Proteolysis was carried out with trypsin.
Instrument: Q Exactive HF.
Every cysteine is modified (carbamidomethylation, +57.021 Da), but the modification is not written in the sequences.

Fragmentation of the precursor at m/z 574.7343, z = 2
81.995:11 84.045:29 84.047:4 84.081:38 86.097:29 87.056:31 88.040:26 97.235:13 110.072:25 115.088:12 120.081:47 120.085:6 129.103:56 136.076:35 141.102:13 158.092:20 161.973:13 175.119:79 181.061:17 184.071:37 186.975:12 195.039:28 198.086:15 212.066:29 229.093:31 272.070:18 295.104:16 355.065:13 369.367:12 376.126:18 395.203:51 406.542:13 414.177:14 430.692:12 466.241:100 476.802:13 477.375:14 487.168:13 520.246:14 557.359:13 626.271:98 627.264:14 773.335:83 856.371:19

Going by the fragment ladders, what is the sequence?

The precursor is at m/z 574.7343, its charge is 2+, and its neutral mass is 1147.454 Da.

y ladder from the C-terminus, baseline water + proton = 19.018:
y1 175.119: +156.101 = R
y3 395.203: +220.084 = possibly G + Y (order not shown)
y4 466.241: +71.038 = A
y5 626.271: +160.030 = C(+57.02)
y6 773.335: +147.064 = F
The last y ion falls 375.13 short of MH+, which corresponds to a gap of unknown composition

The b-ion series, read from the N-terminus, with a start of 1.007 (one proton):
b2 229.093: +228.086 = possibly M + P, or N + N (order not shown)
b3 376.126: +147.033 = M(+15.99)

Sequence with mass gaps: <gap 228.086>M[Oxidation]FCA<gap 220.084>R.

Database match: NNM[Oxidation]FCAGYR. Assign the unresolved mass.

228.086 = NN (calculated 228.086)
220.084 = GY (calculated 220.085)
The peptide's calculated mass is 1147.454 Da.

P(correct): 99%
Explained peaks: y1 (175.119) | y3 (395.203) | y4 (466.241) | y5 (626.271) | y6 (773.335) | b2 (229.093) | b3 (376.126) | y1-17 (158.092) | y7-64 (856.371) | b2-17 (212.066) | a1 (87.056) | immonium F (120.081) | immonium Y (136.076)